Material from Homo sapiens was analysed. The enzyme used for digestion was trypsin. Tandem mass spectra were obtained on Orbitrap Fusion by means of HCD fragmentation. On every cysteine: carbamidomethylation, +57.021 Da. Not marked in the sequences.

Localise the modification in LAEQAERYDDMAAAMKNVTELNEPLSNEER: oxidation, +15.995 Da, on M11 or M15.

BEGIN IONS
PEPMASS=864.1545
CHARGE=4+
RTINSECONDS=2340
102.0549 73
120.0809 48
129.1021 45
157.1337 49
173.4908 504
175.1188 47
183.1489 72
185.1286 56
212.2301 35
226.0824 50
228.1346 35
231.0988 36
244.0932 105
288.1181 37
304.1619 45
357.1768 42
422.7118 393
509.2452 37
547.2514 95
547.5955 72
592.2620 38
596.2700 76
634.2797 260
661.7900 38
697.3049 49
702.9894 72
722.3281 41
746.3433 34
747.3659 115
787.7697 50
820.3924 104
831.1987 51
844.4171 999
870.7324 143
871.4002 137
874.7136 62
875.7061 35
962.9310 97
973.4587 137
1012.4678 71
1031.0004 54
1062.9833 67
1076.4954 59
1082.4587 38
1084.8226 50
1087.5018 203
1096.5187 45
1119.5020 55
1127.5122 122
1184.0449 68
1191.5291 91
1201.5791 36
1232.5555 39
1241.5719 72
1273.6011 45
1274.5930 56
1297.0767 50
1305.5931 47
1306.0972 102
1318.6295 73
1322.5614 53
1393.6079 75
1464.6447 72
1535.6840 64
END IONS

The ions b12 at 1393.6079, b13 at 1464.6447 and b14 at 1535.6840 fit M15 and not M11. The site turns out to be M15: LAEQAERYDDMAAAM[Oxidation]KNVTELNEPLSNEER.

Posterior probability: 99%
Fragment assignments: 102.0549 is imm. E, 157.1337 is a2, 175.1188 is y1, 185.1286 is b2, 226.0824 is internal NE-18, 228.1346 is internal LN, 231.0988 is internal TE, 244.0932 is internal NE, 304.1619 is y2, 357.1768 is internal ELN, 422.7118 is y7^2+, 547.2514 is y4, 596.2700 is b10^2+, 634.2797 is y5, 661.7900 is b11^2+, 697.3049 is b12^2+, 747.3659 is y6, 844.4171 is y7, 870.7324 is b23^3+, 962.9310 is b17^2+, 973.4587 is y8, 1012.4678 is b18^2+, 1031.0004 is y18^2+, 1062.9833 is b19^2+, 1076.4954 is b9, 1087.5018 is y9, 1127.5122 is b20^2+, 1184.0449 is b21^2+, 1191.5291 is b10, 1232.5555 is b22-17^2+, 1297.0767 is b23-17^2+, 1305.5931 is b23^2+, 1306.0972 is b23^2+ iso1, 1322.5614 is b11, 1393.6079 is b12, 1464.6447 is b13, 1535.6840 is b14